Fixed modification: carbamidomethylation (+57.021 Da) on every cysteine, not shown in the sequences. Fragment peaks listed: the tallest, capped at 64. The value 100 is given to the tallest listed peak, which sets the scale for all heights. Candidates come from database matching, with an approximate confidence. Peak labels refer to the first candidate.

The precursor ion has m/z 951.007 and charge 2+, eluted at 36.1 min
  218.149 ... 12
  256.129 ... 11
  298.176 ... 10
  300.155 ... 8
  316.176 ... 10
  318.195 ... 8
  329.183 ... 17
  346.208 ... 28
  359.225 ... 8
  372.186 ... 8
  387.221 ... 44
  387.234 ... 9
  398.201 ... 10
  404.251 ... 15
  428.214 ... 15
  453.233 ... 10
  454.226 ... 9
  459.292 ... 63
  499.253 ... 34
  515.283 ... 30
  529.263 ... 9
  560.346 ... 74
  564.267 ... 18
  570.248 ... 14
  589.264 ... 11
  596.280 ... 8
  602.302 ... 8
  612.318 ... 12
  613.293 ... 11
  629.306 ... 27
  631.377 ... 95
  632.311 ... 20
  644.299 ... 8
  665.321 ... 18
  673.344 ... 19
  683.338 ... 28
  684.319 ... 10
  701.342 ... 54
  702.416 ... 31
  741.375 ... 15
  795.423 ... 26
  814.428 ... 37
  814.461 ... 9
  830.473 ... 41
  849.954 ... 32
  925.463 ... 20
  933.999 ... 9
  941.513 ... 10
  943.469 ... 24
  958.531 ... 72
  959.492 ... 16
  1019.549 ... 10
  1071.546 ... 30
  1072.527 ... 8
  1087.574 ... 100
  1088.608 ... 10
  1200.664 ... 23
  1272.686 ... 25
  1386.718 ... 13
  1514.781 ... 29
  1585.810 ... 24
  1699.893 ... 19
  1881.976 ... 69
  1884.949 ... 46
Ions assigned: y2 = 218.149; b3-H2O = 298.176; int DAL = 300.155; y3-NH3 = 329.183; y3 = 346.208; int QAAT = 372.186; b4 = 387.221; int IAQD = 428.214; y4 = 459.292; int LEQQ = 499.253; b5 = 515.283; y5 = 560.346; y6 = 631.377; b7-H2O = 683.338; b7-NH3 = 684.319; b7 = 701.342; y7 = 702.416; b8 = 814.428; y8 = 830.473; y16++ = 849.954; b9-H2O = 925.463; y9-NH3 = 941.513; b9 = 943.469; y9 = 958.531; y10 = 1087.574; y11 = 1200.664; y13 = 1386.718; y14 = 1514.781; y15 = 1585.810
Leading candidate: TTIAQDALEQQAATLQAK
ID confidence: high, 99%
PTMs: none | Elemental formula: C80H137N23O30 | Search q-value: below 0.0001 | From protein: OmpH-like outer membrane protein (CCNA_01991, A0A0H3C992) | Residues: 97-114

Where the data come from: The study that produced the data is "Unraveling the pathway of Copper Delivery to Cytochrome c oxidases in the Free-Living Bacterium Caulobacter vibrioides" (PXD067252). Source species: Caulobacter vibrioides NA1000. The sample: strain: NA1000; material: whole cells. The peptides result from digestion with trypsin. MS used: timsTOF Pro.